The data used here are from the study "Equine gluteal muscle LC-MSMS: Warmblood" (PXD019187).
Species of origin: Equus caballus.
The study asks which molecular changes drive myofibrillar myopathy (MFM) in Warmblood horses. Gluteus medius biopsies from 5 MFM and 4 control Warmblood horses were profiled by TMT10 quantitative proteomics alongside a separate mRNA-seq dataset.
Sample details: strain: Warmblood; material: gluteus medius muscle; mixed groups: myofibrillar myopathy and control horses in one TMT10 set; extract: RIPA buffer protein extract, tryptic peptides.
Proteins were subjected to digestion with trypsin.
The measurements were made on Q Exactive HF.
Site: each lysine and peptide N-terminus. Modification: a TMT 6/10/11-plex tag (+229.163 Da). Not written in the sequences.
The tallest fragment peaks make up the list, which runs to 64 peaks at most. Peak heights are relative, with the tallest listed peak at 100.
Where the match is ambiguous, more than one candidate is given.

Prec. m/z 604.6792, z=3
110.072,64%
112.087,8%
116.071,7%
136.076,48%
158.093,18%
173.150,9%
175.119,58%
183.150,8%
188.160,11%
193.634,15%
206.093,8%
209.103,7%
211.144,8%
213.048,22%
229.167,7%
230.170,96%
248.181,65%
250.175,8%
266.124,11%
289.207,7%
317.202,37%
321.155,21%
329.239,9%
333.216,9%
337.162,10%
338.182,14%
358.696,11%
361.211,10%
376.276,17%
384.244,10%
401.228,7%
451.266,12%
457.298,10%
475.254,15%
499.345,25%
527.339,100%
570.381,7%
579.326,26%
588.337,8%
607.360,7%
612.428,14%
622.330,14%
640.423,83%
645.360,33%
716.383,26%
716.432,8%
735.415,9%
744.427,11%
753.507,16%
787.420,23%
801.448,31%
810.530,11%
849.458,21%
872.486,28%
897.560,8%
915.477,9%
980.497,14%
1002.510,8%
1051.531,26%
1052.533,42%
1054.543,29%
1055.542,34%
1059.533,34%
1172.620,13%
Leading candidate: SPILLGSQAHQIYR
ID confidence: secure, 99%
Modifications: only the fixed ones; Elemental formula: C79[13C]4H135N22[15N]O22; Calculated monoisotopic mass: 1811.0257 Da; Matched intensity: 60%; Cleavages seen: 12 of 13; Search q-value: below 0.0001; Protein: 3-hydroxyisobutyrate dehydrogenase (HIBADH, F6XXT9); Protein positions: 380-393; Protein's organism: Equus caballus; Measured neutral mass: 1811.016 Da
Assignments:
y1 175.119
y2 338.182
y3 451.266
y4 579.326
y5 716.383
y5^2 358.696
y6 787.420
y7 915.477
y8 1002.510
y9 1059.533
y10 1172.620
b1 317.202
b3 527.339
b4 640.423
b5 753.507
b6 810.530
b7 897.560
y1-NH3 158.093
y2-NH3 321.155
a1 289.207
a3 499.345
a4 612.428
int. PI-CO 183.150
int. AH 209.103
int. PI 211.144
int. HQ 266.124
int. QAH 337.162
imm. H 110.072
imm. R-NH3 112.087
imm. Y 136.076
whole tag 230.170
Likely co-fragmented peptide: MNLGVGAYR [z=2] - b2 475.254, b3 588.337, y6 622.330, b4 645.360, y7 735.415, b5 744.427, b6 801.448, y8 849.458, b7 872.486